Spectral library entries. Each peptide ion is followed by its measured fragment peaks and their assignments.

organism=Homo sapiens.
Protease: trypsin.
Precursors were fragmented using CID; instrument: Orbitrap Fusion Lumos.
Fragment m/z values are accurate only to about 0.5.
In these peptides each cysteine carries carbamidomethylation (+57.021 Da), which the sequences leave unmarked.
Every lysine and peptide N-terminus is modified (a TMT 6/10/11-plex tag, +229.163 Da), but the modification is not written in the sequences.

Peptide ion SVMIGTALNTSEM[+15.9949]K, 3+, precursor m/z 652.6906
326.9: 0.022
359.3: 0.040
370.3: 0.055
376.3: 0.196 y1
377.4: 0.040 y1 M+1
400.7: 0.063
401.3: 0.030
402.9: 0.035
409.9: 0.035
412.0: 0.129
416.3: 0.032 b2
421.0: 0.081 y5 2+
436.5: 0.320 b7-H2O 2+
445.5: 0.233 b7 2+
469.0: 0.134
469.8: 0.028
478.0: 0.119 y6 2+
502.1: 0.283 b8 2+
523.4: 0.289 y2
524.3: 0.120 y2 M+1
525.7: 0.094
526.4: 0.053
534.6: 0.115 y7 2+
547.3: 0.034 b3
550.1: 0.027
555.1: 0.028
559.2: 0.042
561.2: 0.038
570.4: 0.044
578.6: 0.026
579.3: 0.025
588.4: 0.147
589.5: 0.065
600.3: 0.054
601.0: 0.087
603.1: 0.021
609.8: 0.830 b10 2+
611.1: 0.034
619.5: 0.047
620.8: 0.100 y9 2+
621.9: 0.129
626.0: 0.121
626.8: 0.039
629.1: 0.038
630.6: 0.031
631.8: 0.169
632.5: 0.514 a4
633.7: 0.030
635.2: 0.321
636.0: 0.053
637.3: 0.025
640.1: 0.027
641.2: 1.000
642.1: 0.067
644.2: 0.254
645.0: 0.033
647.0: 0.059
659.4: 0.034
660.5: 0.051 b4
661.4: 0.043
692.7: 0.063
699.9: 0.087
700.6: 0.023
706.0: 0.023
708.3: 0.032
709.0: 0.169
716.2: 0.028
717.9: 0.032
721.6: 0.030
722.4: 0.036
738.7: 0.026
739.5: 0.272 y4
740.4: 0.143 y4 M+1
775.7: 0.022
782.5: 0.127
786.5: 0.022
791.5: 0.066
799.8: 0.024
800.5: 0.024 b6-H2O
801.5: 0.025
818.6: 0.035 b6
819.5: 0.022 b6 M+1
840.5: 0.110 y5
841.5: 0.058 y5 M+1
889.6: 0.162 b7
890.6: 0.176
900.3: 0.036
936.5: 0.065
937.5: 0.116 y6-NH3
938.6: 0.050 y6-NH3 M+1
946.5: 0.029
954.6: 0.102 y6
955.6: 0.112
1002.7: 0.112 b8
1003.7: 0.126
1050.5: 0.051
1116.8: 0.059
1117.7: 0.086
1118.7: 0.021
1218.7: 0.025
Chance of being right: 99%

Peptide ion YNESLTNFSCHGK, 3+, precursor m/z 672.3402
230.2: 0.109
235.1: 0.044
285.7: 0.235 y3 2+
356.8: 0.039
362.2: 0.070
365.7: 0.117
372.1: 0.071
376.3: 0.194 y1
390.2: 0.150
409.4: 0.146 y5 2+
421.8: 0.047
432.2: 0.045
433.4: 1.000 y2
434.3: 0.042 y2 M+1
444.8: 0.118
453.7: 0.129
460.3: 0.139 b6-H2O 2+
469.3: 0.087 b6 2+
473.8: 0.067 y6-H2O 2+
482.9: 0.158 y6 2+
493.4: 0.117
502.3: 0.140
507.3: 0.038 b2
513.3: 0.049
517.2: 0.048
521.9: 0.099
522.9: 0.037
530.9: 0.203 y7-H2O 2+
539.5: 0.344
570.4: 0.607 y3
578.4: 0.066
587.4: 0.205
590.5: 0.135 y8 2+
599.9: 0.256 b8 2+
610.0: 0.136
615.0: 0.228
623.9: 0.304
630.1: 0.048
634.6: 0.083
636.2: 0.260 b3
637.2: 0.048 b3 M+1
640.0: 0.061
642.1: 0.121
643.4: 0.063 b9 2+
650.4: 0.100
651.6: 0.059
652.4: 0.069
654.4: 0.044
657.7: 0.077
660.6: 0.464
663.4: 0.042
666.5: 0.855 p-H2O 3+
690.5: 0.060 y10 2+
705.4: 0.062 b4-H2O
723.4: 0.115 b4
729.8: 0.038
730.4: 0.296 y4
739.0: 0.191
743.4: 0.157
746.5: 0.076
751.4: 0.060
769.5: 0.432
778.0: 0.168
791.9: 0.168 b11 2+
804.5: 0.068
811.8: 0.052
813.5: 0.309
814.4: 0.065
817.5: 0.363 y5
818.5: 0.069
820.5: 0.166 b12 2+
829.5: 0.066
836.5: 0.280 b5
842.5: 0.282
884.7: 0.040
893.5: 0.123
906.6: 0.053
919.6: 0.071 b6-H2O
920.6: 0.105
921.7: 0.064
929.2: 0.404
930.3: 0.245
931.0: 0.182
937.5: 0.188 b6
954.6: 0.039
955.6: 0.287
964.5: 0.072 y6
1003.6: 0.087
1012.6: 0.299
1051.6: 0.230 b7
1052.5: 0.052 b7 M+1
1060.6: 0.178 y7-H2O
1078.6: 0.037 y7
1173.7: 0.049
1198.7: 0.125 b8
1285.7: 0.097 b9
1354.8: 0.040
1427.7: 0.042 b10-H2O
1445.7: 0.160 b10
1446.8: 0.046 b10 M+1
Chance of being right: 99%

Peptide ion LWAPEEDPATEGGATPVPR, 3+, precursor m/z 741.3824
252.2: 0.026
272.2: 0.261 y2
273.2: 0.037
376.3: 0.026
416.1: 0.027
468.4: 0.552 y4
469.3: 0.169 y4 M+1
471.2: 0.048
484.1: 0.050
493.0: 0.032 y10 2+
529.4: 0.054 b2
530.4: 0.021 b2 M+1
536.2: 0.034
568.2: 0.294
569.4: 0.478 y5
570.4: 0.164 y5 M+1
571.2: 0.025
576.8: 0.116 y12 2+
577.5: 0.096
584.7: 0.161
600.4: 0.231 b3
601.5: 0.120 b3 M+1
606.9: 0.022
611.1: 0.023
620.1: 0.118 b9 2+
622.4: 0.025 y6-H2O
625.3: 0.022
626.2: 0.021
634.5: 0.023 y13 2+
640.5: 0.092 y6
641.5: 0.045 y6 M+1
656.5: 0.022
661.7: 0.163 b10-H2O 2+
670.7: 0.158 b10 2+
674.1: 0.020
679.4: 0.054
680.6: 0.029
685.4: 0.026
697.5: 0.156 y7 or b4
698.5: 0.094
699.4: 0.024
710.4: 0.026
714.1: 0.022
717.2: 0.038
717.9: 0.026
720.3: 0.020
721.1: 0.028
723.8: 0.040
726.2: 0.624 b11-H2O 2+
729.9: 0.259
732.9: 0.023
736.4: 0.055 y8-H2O
754.5: 0.368 y8
755.5: 0.179 y8 M+1
763.3: 0.029
763.9: 0.118
783.4: 0.032
792.3: 0.352 b13 2+
812.5: 0.022
818.9: 0.047
826.5: 0.045 b5
827.9: 0.767 b14 2+
856.5: 0.031
864.5: 0.056
865.4: 0.039
866.5: 0.021
869.5: 0.071
877.9: 0.230 b15 2+
878.5: 1.000
880.3: 0.024
883.5: 0.063 y9
884.5: 0.049
917.8: 0.062
924.5: 0.025
926.6: 0.026 b16 2+
955.6: 0.065 b6
956.6: 0.058
966.9: 0.083
967.6: 0.553
976.0: 0.035
976.6: 0.264
977.4: 0.025
984.5: 0.042 y10
985.6: 0.032 y10 M+1
1033.3: 0.037
1034.5: 0.032
1054.5: 0.025
1055.5: 0.030 y11
1070.6: 0.321 b7
1071.6: 0.268 b7 M+1
1072.5: 0.035
1135.7: 0.027 y12-NH3
1156.5: 0.027
1238.7: 0.077 b9
1239.7: 0.095
1339.7: 0.023 b10
1340.7: 0.028
1468.7: 0.022 b11
1469.7: 0.037
1654.8: 0.030
Chance of being right: 99%